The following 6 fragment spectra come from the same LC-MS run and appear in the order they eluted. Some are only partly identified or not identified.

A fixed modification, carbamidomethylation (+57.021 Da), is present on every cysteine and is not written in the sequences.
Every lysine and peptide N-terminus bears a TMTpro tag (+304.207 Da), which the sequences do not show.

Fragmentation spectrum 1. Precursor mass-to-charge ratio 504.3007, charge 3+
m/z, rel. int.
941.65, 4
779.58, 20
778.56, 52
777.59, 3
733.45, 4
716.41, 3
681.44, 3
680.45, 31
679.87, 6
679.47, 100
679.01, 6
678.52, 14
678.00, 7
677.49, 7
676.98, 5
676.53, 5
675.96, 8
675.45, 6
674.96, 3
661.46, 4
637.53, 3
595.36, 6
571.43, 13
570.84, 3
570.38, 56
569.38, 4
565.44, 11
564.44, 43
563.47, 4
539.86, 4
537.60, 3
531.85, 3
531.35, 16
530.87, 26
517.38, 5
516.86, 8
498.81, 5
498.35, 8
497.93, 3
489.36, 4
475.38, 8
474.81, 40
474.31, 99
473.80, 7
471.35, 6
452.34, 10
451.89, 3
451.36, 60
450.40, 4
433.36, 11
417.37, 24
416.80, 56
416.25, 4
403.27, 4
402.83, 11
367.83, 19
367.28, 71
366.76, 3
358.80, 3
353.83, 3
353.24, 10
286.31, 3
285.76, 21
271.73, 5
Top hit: QHYVDLK (almost certain, 99%)
Fragment ions: 285.76 -> b2++ | 367.28 -> b3++ | 416.80 -> b4++ | 433.36 -> b1+ | 451.36 -> y1+ | 471.35 -> y5++ | 474.31 -> b5++ | 498.35 -> precursor-H2O+++ | 530.87 -> b6++ or y6-H2O++ | 539.86 -> y6++ | 564.44 -> y2+ | 565.44 -> y2+ isotope | 570.38 -> b2+ | 661.46 -> y3-H2O+ | 679.47 -> y3+ | 716.41 -> b3-NH3+ | 733.45 -> b3+ | 778.56 -> y4+ | 779.58 -> y4+ isotope | 941.65 -> y5+

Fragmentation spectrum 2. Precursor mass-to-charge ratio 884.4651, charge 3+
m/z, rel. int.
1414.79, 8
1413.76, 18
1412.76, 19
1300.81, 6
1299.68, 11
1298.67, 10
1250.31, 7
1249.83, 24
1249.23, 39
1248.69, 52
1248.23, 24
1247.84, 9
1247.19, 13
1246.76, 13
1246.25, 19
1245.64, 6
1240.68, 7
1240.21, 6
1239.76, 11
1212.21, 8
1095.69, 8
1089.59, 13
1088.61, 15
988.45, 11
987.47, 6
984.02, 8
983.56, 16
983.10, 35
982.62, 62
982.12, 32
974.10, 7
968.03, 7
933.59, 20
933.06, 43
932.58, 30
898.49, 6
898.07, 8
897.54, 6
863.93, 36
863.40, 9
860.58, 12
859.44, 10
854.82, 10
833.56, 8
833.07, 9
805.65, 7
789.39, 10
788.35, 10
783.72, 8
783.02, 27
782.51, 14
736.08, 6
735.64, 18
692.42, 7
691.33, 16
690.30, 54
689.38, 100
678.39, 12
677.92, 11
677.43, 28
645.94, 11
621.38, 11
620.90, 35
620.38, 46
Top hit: CVQKDNPLTQAVPECQR (almost certain, 99%)
Fragment ions: 620.38 -> b5++ | 677.43 -> b6++ | 689.38 -> y5+ | 690.30 -> y5+ isotope | 782.51 -> b8++ | 788.35 -> y6+ | 833.07 -> b9++ | 859.44 -> y7+ | 932.58 -> b11++ | 982.12 -> b12++ | 987.47 -> y8+ | 1088.61 -> y9+ | 1239.76 -> b5+ | 1298.67 -> y11+ | 1412.76 -> y12+ | 1413.76 -> y12+ isotope

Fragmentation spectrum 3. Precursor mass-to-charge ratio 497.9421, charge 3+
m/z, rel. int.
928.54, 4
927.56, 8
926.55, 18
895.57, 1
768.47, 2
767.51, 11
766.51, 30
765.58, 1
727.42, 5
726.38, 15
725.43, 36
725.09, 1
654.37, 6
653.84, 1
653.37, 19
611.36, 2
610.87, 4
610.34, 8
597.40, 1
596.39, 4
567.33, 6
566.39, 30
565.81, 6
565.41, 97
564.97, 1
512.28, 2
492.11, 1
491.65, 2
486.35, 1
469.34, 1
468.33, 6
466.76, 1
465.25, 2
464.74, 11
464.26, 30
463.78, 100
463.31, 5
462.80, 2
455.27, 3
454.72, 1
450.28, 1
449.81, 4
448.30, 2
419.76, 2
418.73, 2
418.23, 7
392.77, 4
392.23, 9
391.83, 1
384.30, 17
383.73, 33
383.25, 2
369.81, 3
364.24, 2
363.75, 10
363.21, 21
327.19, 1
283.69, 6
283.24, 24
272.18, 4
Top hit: YQGLCPPVPR via the M+1 peak (highly likely, 90%)
Fragment ions: 272.18 -> y2+ | 283.24 -> y5++ | 363.21 -> y6++ | 383.73 -> b4++ | 463.78 -> b5++ | 565.41 -> y5+ | 596.39 -> b2+ | 597.40 -> b2+ isotope | 610.34 -> b8++ | 653.37 -> b3+ | 725.43 -> y6+ | 726.38 -> y6+ isotope | 766.51 -> b4+ | 767.51 -> b4+ isotope | 895.57 -> y8+ | 926.55 -> b5+ | 927.56 -> b5+ isotope

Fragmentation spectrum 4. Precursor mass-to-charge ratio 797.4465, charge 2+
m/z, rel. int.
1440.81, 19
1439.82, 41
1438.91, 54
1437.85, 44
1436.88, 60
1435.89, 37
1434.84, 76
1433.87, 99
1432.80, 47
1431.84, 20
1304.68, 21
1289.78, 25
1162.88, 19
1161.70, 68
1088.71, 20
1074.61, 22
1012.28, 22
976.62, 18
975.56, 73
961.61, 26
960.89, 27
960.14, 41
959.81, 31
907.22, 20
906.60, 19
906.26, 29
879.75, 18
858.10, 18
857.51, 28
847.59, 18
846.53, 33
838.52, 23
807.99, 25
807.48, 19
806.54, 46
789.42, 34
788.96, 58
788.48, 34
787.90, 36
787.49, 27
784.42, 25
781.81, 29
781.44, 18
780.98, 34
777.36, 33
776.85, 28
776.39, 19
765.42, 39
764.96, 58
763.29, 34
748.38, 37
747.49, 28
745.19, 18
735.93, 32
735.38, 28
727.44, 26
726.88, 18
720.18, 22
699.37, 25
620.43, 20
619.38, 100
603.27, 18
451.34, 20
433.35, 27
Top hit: QSLNVELSFPR (almost certain, 99%)
Fragment ions: 433.35 -> b1+ | 619.38 -> y5+ | 620.43 -> y5+ isotope | 747.49 -> b4+ | 748.38 -> y6+ | 788.48 -> precursor-H2O++ | 789.42 -> precursor-NH3++ | 846.53 -> b5+ | 961.61 -> y8+ | 975.56 -> b6+ | 976.62 -> b6+ isotope | 1074.61 -> y9+ | 1088.71 -> b7+ | 1161.70 -> y10+ | 1162.88 -> y10+ isotope | 1304.68 -> b9-H2O+

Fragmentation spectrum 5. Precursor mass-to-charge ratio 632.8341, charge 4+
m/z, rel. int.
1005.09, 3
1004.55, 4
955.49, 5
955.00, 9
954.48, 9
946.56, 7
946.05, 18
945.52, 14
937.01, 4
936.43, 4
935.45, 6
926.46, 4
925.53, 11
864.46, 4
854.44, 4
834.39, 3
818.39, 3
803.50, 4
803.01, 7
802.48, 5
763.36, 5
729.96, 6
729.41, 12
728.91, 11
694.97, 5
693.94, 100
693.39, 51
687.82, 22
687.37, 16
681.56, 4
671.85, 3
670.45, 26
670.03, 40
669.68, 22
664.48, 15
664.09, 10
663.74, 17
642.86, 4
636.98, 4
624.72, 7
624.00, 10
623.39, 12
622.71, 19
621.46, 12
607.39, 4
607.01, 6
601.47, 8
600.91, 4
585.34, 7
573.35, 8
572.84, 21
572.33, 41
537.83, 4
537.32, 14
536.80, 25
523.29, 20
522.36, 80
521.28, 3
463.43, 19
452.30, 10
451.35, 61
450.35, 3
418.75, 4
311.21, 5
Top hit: LYGSEAFATDFQDSAVAK (almost certain, 99%)
Fragment ions: 451.35 -> y1+ | 452.30 -> y1+ isotope | 463.43 -> b6++ | 522.36 -> y2+ | 523.29 -> y2+ isotope | 572.33 -> b8++ | 621.46 -> y3+ | 622.71 -> b9++ | 642.86 -> y9++ | 693.39 -> y10++ | 728.91 -> y11++ | 802.48 -> y12++ | 854.44 -> b5+ | 925.53 -> b6+ | 926.46 -> b6+ isotope | 946.05 -> y15++ | 954.48 -> b15++

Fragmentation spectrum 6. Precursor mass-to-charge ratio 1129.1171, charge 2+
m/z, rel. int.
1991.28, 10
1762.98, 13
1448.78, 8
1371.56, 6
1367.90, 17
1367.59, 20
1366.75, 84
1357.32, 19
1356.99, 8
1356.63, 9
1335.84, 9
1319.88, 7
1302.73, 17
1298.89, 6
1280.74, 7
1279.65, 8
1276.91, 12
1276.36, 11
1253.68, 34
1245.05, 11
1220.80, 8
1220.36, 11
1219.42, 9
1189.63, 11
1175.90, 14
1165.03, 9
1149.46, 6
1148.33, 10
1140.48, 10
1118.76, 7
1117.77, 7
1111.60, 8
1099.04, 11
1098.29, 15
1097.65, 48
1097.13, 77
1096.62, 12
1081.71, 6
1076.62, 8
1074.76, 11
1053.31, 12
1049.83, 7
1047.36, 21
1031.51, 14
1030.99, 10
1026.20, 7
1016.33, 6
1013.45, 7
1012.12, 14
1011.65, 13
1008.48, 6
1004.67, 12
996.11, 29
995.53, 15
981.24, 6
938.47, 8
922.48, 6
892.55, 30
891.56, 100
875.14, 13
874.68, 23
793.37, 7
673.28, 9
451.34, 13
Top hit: M[Oxidation]EEVEAMLLPETLK (more likely than not, 65%); MEEVEAM[Oxidation]LLPETLK (less likely, 25%)
Fragment ions for the leading candidate: 451.34 -> y1+ | 891.56 -> y5+ | 892.55 -> y5+ isotope | 938.47 -> b5+ | 1004.67 -> y6+ | 1117.77 -> y7+ | 1140.48 -> b7+ | 1253.68 -> b8+ | 1302.73 -> y9-NH3+ | 1319.88 -> y9+ | 1366.75 -> b9+ | 1367.59 -> b9+ isotope | 1448.78 -> y10+

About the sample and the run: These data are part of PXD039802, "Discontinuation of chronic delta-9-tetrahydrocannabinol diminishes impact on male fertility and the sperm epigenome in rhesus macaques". The sample was prepared from Macaca mulatta. For digestion, trypsin was used. Instrument of acquisition: Orbitrap Fusion. The fragment scans are low resolution (about ±0.5 m/z).